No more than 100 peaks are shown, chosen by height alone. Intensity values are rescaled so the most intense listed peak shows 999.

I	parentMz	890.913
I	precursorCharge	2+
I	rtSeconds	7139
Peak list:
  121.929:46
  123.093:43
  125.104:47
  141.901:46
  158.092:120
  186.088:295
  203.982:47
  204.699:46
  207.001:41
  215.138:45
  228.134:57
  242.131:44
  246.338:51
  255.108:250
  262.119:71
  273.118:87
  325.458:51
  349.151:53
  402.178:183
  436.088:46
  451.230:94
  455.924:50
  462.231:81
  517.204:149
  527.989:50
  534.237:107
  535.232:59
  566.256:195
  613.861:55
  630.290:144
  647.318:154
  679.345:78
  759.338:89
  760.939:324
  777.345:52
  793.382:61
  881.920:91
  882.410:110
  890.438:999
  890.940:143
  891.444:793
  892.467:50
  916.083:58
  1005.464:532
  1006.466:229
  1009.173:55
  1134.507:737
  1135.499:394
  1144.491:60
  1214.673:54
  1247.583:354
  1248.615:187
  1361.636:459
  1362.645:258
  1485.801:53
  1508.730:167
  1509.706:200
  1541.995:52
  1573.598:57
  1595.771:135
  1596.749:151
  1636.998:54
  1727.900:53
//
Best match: NASFNLEDPNIDFER
Reliability: 98%
PTMs: none; Elemental formula: C77H113N21O28; Calculated mass: 1779.8064 Da; Explained intensity: 52%; Backbone bonds with an ion: 10 of 14; Source protein: ATP synthase subunit e, mitochondrial (TIM11, P81449); Location: 68-82; Protein's organism: Saccharomyces cerevisiae; Observed mass: 1779.811 Da; Order not shown by the fragments: N1-A2, D8-P9, F13-R15
Peak identities: {"158.09": "a2", "186.09": "b2", "228.13": "int(NL)", "255.11": "b3-H2O", "262.12": "int(FN)", "273.12": "b3", "349.15": "int(SFN)", "402.18": "b4-H2O", "451.23": "y3", "517.20": "b5-NH3", "534.24": "b5", "566.26": "y4", "630.29": "b6-NH3", "647.32": "b6", "679.35": "y5", "759.34": "b7-NH3", "793.38": "y6", "881.92": "precursor-H2O++", "882.41": "precursor-NH3++", "1005.46": "y8", "1006.47": "y8 M+1", "1134.51": "y9", "1247.58": "y10", "1361.64": "y11", "1362.65": "y11 M+1", "1508.73": "y12"}

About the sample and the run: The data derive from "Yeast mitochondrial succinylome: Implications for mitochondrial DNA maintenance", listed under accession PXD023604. The biological material was derived from Saccharomyces cerevisiae. Recorded for this sample: material: mitochondria (mitoplasts); genotype: wild type; extract: anti-succinyllysine enrichment. Protease: trypsin. Instrument and fragmentation method: LTQ Orbitrap Elite, HCD.